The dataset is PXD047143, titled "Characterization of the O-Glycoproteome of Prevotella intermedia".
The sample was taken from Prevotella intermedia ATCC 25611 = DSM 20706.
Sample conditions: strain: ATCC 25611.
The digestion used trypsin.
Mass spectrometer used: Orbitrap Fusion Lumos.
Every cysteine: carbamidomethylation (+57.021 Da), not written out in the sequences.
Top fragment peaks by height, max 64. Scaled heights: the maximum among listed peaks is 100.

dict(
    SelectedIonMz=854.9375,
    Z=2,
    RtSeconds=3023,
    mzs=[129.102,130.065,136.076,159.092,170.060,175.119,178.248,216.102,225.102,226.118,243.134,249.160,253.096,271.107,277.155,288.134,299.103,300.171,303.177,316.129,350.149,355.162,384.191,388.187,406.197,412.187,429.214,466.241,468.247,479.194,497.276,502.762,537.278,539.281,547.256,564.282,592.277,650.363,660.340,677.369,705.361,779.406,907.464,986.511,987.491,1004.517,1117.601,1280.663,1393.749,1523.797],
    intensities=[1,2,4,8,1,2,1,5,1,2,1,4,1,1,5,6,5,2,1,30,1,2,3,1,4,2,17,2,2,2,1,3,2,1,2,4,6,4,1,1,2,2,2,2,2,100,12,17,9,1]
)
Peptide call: WEIYIPQELAYGAR
Reliability: 99%
PTMs: none; Calculated mass: 1707.8621 Da; Precursor mass error: -0.9 ppm; Cleavages seen: 11 of 13; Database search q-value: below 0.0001; Precursor neutral mass: 1707.860 Da; Stretches of unproven order: W1-E2, G12-A13
Fragment ions: 136.076 [imm. Y] | 159.092 [imm. W] | 175.119 [y1] | 226.118 [internal PQ] | 243.134 [internal EI] | 249.160 [internal IY-CO] | 277.155 [internal IY] | 288.134 [a2] | 303.177 [y3] | 316.129 [b2] | 355.162 [internal PQE] | 388.187 [internal EIY-H2O] | 406.197 [internal EIY] | 429.214 [b3] | 466.241 [y4] | 468.247 [internal IPQE] | 502.762 [y9++] | 537.278 [y5] | 539.281 [internal PQELA] | 564.282 [a4] | 592.277 [b4] | 650.363 [y6] | 677.369 [a5] | 705.361 [b5] | 779.406 [y7] | 907.464 [y8] | 986.511 [y9-H2O] | 987.491 [y9-NH3] | 1004.517 [y9] | 1117.601 [y10] | 1280.663 [y11] | 1393.749 [y12]